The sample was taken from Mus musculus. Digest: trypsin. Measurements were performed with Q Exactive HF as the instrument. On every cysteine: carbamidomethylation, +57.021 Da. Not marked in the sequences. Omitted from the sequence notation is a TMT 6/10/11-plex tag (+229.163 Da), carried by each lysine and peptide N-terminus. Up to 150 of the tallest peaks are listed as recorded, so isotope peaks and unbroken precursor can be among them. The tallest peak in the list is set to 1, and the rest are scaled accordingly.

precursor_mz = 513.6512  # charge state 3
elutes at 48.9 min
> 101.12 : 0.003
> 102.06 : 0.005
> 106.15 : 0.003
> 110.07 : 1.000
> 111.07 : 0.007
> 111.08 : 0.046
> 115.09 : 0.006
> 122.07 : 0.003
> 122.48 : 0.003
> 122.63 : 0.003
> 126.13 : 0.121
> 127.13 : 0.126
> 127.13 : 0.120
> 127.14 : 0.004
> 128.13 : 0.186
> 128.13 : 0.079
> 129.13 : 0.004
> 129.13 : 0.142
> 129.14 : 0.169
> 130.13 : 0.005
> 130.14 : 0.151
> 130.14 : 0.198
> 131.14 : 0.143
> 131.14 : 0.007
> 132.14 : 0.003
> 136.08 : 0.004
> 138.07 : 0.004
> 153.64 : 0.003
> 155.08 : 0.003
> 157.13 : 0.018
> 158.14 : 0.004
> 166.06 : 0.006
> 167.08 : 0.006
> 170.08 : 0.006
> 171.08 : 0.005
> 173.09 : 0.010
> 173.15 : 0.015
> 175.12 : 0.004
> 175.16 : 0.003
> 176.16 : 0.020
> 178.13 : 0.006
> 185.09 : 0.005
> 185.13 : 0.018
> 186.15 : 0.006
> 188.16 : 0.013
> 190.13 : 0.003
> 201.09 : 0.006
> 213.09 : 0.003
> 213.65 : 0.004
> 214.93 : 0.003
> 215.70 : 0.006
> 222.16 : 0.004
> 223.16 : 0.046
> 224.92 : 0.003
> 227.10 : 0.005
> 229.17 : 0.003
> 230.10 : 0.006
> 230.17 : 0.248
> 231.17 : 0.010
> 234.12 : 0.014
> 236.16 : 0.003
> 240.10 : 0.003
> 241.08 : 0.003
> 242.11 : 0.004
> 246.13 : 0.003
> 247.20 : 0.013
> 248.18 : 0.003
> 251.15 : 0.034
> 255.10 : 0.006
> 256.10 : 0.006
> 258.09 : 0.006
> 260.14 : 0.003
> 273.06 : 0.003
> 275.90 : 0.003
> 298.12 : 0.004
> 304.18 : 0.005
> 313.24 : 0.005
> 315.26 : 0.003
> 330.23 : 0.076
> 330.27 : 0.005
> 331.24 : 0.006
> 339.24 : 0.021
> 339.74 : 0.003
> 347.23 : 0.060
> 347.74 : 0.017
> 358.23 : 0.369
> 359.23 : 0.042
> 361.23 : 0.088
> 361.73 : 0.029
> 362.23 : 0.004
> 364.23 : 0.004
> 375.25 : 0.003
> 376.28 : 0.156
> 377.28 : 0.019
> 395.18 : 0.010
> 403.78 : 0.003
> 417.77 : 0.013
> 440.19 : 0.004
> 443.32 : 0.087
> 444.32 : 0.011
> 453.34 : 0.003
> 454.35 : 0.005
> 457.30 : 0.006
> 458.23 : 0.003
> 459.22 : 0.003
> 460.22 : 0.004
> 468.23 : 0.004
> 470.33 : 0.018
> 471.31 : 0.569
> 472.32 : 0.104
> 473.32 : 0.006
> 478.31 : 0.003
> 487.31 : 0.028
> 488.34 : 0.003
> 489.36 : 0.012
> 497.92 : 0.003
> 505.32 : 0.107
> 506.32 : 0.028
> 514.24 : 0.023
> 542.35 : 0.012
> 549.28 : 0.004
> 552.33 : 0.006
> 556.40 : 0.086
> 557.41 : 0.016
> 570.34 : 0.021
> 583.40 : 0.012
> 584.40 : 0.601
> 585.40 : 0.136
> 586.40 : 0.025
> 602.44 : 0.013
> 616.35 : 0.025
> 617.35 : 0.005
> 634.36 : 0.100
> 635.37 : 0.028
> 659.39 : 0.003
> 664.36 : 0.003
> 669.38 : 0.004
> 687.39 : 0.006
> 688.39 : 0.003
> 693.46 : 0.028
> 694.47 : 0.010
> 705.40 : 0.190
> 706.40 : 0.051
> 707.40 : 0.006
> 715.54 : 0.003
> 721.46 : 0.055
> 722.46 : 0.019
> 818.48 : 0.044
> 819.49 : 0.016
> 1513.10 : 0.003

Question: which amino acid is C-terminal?
Residue: lysine (K).

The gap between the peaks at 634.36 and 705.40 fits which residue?
The gap comes to 71.04. The residue that fits is alanine (A), residue mass 71.04.

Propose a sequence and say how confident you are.
QLLHLAEEK (prob. 99%)

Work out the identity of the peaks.
102.06 (immonium E); 110.07 (immonium H); 111.08 (immonium H iso1); 126.13 (tag reporter); 127.13 (tag reporter); 127.13 (tag reporter); 127.14 (tag reporter); 128.13 (tag reporter); 128.13 (tag reporter); 129.13 (tag reporter); 129.13 (tag reporter); 129.14 (tag reporter); 130.13 (tag reporter); 130.14 (tag reporter); 130.14 (tag reporter); 131.14 (tag reporter); 131.14 (tag reporter); 132.14 (tag reporter iso1); 157.13 (internal LA-28); 158.14 (internal LA-28 iso1); 173.09 (internal AE-28); 185.13 (internal LA); 201.09 (internal AE); 223.16 (internal LH-28); 230.17 (intact tag); 231.17 (intact tag iso1); 251.15 (internal LH); 330.23 (a1); 331.24 (a1 iso1); 358.23 (b1); 359.23 (b1 iso1); 361.23 (b4^2+); 361.73 (b4^2+ iso1); 362.23 (b4^2+ iso2); 364.23 (internal LLH); 376.28 (y1); 377.28 (y1 iso1); 417.77 (b5^2+); 443.32 (a2); 444.32 (a2 iso1); 471.31 (b2); 472.32 (b2 iso1); 473.32 (b2 iso2); 487.31 (y2-18); 505.32 (y2); 506.32 (y2 iso1); 556.40 (a3); 557.41 (a3 iso1); 584.40 (b3); 585.40 (b3 iso1); 586.40 (b3 iso2); 616.35 (y3-18); 617.35 (y3-18 iso1); 634.36 (y3); 635.37 (y3 iso1); 687.39 (y4-18); 688.39 (y4-18 iso1); 693.46 (a4); 694.47 (a4 iso1); 705.40 (y4); 706.40 (y4 iso1); 707.40 (y4 iso2); 721.46 (b4); 722.46 (b4 iso1); 818.48 (y5); 819.49 (y5 iso1)

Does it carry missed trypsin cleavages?
None present.

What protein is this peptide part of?
Vigilin (Hdlbp, Q8VDJ3), residues 715 to 723.